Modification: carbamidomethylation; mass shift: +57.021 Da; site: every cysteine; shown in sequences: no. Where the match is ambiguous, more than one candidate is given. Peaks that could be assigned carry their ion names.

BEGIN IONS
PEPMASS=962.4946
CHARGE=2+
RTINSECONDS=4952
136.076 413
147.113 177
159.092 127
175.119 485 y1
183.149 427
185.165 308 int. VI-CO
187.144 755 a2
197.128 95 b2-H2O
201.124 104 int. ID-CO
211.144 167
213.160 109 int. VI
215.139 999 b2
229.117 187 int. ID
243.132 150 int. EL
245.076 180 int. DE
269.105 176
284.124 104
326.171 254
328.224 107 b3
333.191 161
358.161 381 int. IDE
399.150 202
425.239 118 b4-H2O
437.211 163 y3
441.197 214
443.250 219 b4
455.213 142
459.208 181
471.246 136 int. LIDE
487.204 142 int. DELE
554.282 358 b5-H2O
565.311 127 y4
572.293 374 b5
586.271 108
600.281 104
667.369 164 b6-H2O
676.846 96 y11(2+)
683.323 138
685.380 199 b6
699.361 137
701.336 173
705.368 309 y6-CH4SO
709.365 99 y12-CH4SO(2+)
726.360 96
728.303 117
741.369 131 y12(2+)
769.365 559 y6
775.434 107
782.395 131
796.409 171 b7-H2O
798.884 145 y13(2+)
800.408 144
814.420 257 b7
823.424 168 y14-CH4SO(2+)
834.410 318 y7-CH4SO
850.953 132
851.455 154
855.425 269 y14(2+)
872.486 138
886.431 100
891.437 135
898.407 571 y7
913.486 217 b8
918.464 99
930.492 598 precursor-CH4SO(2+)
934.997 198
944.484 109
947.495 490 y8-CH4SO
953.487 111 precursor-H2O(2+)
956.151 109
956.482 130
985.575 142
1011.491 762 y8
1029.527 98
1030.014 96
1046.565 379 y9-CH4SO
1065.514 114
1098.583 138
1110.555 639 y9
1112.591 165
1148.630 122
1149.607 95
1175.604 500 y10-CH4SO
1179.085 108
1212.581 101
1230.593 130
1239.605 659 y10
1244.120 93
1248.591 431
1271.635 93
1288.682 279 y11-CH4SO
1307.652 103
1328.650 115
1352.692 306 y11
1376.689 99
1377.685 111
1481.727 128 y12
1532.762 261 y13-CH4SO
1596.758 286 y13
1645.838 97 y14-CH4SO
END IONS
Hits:
1. TLIDELEVIEGM[Oxidation]KFDR: 0.99
PTMs: oxidation on M12 | Elemental formula: C84H138N20O29S | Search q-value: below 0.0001 | From protein: Heat shock protein 60 (100114031, A0A7M7G1E7) | Measured neutral mass: 1922.975 Da

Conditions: The material is from Nasonia vitripennis. Enzyme used for proteolysis: trypsin. For these measurements the instrument was Q Exactive HF.